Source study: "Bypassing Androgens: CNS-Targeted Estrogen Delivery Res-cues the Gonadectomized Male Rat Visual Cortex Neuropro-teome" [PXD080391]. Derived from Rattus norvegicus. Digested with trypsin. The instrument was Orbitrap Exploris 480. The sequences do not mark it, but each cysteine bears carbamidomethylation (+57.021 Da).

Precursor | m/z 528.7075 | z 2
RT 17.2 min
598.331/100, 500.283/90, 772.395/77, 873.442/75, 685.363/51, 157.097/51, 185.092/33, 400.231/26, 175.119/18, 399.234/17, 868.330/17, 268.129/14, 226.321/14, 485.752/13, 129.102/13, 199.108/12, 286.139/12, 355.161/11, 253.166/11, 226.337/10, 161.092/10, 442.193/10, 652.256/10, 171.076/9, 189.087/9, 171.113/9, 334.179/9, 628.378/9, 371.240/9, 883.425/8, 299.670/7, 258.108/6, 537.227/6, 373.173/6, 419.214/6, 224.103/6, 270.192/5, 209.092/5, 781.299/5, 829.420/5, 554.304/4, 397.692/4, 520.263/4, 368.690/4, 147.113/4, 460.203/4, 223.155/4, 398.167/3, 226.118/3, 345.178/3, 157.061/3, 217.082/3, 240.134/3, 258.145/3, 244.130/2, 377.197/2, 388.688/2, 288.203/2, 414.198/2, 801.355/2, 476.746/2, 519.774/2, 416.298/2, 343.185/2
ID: STSEDCMAR (good)
Modifications: only the fixed ones
Theoretical neutral mass: 1055.4012 Da
Error: -0.7 ppm
Bonds covered: 6 of 8
From protein: Vitamin D-binding protein (Gc, P04276)
Protein positions: 268-276
Protein's organism: Rattus norvegicus
Precursor neutral mass: 1055.400 Da
Order not fixed by the main ion series: S1-T2, M7-A8
Fragment assignments: 175.119 y1, 377.197 y3, 537.227 y4, 652.256 y5, 781.299 y6, 868.330 y7, 189.087 b2, 171.076 b2-H2O, 258.108 b3-H2O, 161.092 a2